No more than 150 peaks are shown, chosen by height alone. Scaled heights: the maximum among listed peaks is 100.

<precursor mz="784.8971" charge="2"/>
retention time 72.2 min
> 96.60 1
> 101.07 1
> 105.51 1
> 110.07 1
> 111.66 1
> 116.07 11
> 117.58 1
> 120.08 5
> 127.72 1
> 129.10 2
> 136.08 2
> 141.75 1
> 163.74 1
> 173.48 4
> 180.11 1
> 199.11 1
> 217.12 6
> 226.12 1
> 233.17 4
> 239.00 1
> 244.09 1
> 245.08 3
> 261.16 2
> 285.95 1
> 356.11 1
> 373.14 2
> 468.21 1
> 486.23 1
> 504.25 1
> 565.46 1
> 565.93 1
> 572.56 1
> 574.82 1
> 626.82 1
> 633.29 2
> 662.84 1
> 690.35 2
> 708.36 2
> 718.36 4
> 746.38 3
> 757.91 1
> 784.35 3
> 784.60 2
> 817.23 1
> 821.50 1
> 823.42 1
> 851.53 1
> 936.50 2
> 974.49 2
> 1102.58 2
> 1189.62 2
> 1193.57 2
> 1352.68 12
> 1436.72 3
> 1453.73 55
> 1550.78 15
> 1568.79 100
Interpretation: FLQDEIIDKSYTP
ID confidence: very strong, 99%
PTMs: none
Molecular formula: C72H109N15O24
Calculated mass: 1567.7770 Da
Precursor mass error: +1.7 ppm
Intensity explained: 80%
Protein: Sorting nexin-3 (SNX3, O60493)
Residues: 144-156
Taxon: Homo sapiens
Observed mass: 1567.780 Da
Residues whose order the peaks leave open: F1-L2, Q3-D4, I7-D8
Explained peaks: [(116.07, "y1"), (217.12, "y2"), (823.42, "y7"), (936.50, "y8"), (261.16, "b2"), (504.25, "b4"), (633.29, "b5"), (746.38, "b6"), (974.49, "b8"), (1102.58, "b9"), (1189.62, "b10"), (1352.68, "b11"), (1453.73, "b12"), (199.11, "y2-18"), (718.36, "b12-18^2"), (233.17, "a2"), (1568.79, "prec"), (244.09, "int. QD"), (245.08, "int. DE"), (373.14, "int. QDE"), (101.07, "imm Q"), (120.08, "imm F"), (136.08, "imm Y")]

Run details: Source organism: Homo sapiens. The sample: run type: fraction series; strain: SK-N-MC expressing HLA-A*02:01; material: cells; health: Ewing sarcoma; treatment: untreated; extract: HLA class I peptides (bb7.2 immunoprecipitation); fraction: 2. No protease was used to prepare these peptides. Acquired on Orbitrap Fusion.